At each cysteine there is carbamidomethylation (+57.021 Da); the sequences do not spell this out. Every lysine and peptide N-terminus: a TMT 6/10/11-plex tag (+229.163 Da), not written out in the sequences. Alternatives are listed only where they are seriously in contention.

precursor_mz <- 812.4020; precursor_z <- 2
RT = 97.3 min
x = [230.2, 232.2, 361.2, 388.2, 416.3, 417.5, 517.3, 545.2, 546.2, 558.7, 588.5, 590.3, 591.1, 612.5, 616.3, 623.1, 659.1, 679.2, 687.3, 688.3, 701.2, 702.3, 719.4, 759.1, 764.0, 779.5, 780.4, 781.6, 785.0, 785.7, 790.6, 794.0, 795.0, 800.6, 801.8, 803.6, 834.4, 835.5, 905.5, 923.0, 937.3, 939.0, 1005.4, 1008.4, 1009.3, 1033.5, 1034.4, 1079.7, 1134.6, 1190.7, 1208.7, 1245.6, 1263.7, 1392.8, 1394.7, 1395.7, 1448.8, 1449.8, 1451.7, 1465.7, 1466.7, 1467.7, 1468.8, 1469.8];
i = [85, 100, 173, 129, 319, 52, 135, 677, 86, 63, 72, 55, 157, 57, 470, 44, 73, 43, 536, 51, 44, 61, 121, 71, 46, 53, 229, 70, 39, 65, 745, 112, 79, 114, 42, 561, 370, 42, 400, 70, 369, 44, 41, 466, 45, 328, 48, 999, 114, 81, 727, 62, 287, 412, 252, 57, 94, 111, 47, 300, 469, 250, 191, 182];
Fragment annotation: {"232.2": "y2 +GR", "361.2": "y3 +E", "591.1": "y5 +TE", "719.4": "y6 +Q", "790.6": "y7 +A", "937.3": "y8 +F", "1008.4": "y9 +A", "1079.7": "y10 +A", "1208.7": "y11 +E", "416.3": "b1 +W", "545.2": "b2 +E", "616.3": "b3 +A", "687.3": "b4 +A", "834.4": "b5 +F", "905.5": "b6 +A", "1033.5": "b7 +Q", "1134.6": "b8 +T", "1263.7": "b9 +E", "1392.8": "b10 +E", "1449.8": "b11 +G", "701.2": "y6-H2O", "702.3": "y6-NH3", "1245.6": "b9-H2O", "388.2": "a1", "517.3": "a2", "588.5": "a3", "803.6": "precursor-H2O++", "546.2": "b2 isotope", "688.3": "b4 isotope", "835.5": "b5 isotope", "1009.3": "y9 isotope", "1034.4": "b7 isotope"}
Peptide call: WEAAFAQTEEGR
Confidence in the match: 99%
Theoretical neutral mass: 1622.7892 Da
Precursor error: +0.2 ppm
Protein match: Ecotropic viral integration site 5 protein (PAPYR_11138, A0ABQ8U7C1)
Location: 270-281
Order taken from the database: none

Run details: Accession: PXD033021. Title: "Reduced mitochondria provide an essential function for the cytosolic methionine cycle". organism=Paratrimastix pyriformis. Experimental condition: material: cells; tmt channels: differential centrifugation subcellular fractions (LOPIT). Protease for the digest: trypsin. Instrument: Orbitrap Fusion, CID. Fragment masses are of low resolution, good to about 0.5 m/z.